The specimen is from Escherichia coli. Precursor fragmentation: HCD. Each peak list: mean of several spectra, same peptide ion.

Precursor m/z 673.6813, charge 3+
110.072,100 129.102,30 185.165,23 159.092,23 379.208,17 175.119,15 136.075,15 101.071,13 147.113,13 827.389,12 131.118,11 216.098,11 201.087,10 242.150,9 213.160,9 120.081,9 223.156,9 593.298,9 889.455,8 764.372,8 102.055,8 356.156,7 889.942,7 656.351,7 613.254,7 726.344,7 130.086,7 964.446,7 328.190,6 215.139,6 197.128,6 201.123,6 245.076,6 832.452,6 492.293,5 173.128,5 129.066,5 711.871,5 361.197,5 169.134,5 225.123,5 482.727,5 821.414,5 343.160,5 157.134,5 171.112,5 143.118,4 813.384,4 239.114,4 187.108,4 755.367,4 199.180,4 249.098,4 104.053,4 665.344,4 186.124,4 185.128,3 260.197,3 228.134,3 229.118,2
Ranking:
#1 LQHLFTTTLHTLAGEHEA	0.90
PTMs: none; Protein: Nuclease SbcCD subunit D (sbcD, P0AG76); Protein positions: 383-400; Protein's organism: Escherichia coli
Peaks accounted for: {"110.072": "immonium H", "379.208": "b3", "101.071": "immonium Q", "827.389": "y8", "201.087": "y2-H2O", "242.150": "b2", "120.081": "immonium F", "593.298": "y16(3+)", "889.455": "y16(2+)", "764.372": "y14(2+)", "102.055": "immonium E", "356.156": "y3", "889.942": "y16(2+) iso1", "613.254": "y6", "726.344": "y7", "964.446": "y9", "215.139": "TL internal", "197.128": "TL-H2O internal", "832.452": "b15(2+)", "492.293": "b4", "129.066": "AG internal", "361.197": "b3-H2O", "225.123": "b2-NH3", "482.727": "y9(2+)", "157.134": "LA-CO internal", "239.114": "HT internal", "755.367": "y14-H2O(2+)", "185.128": "LA internal"}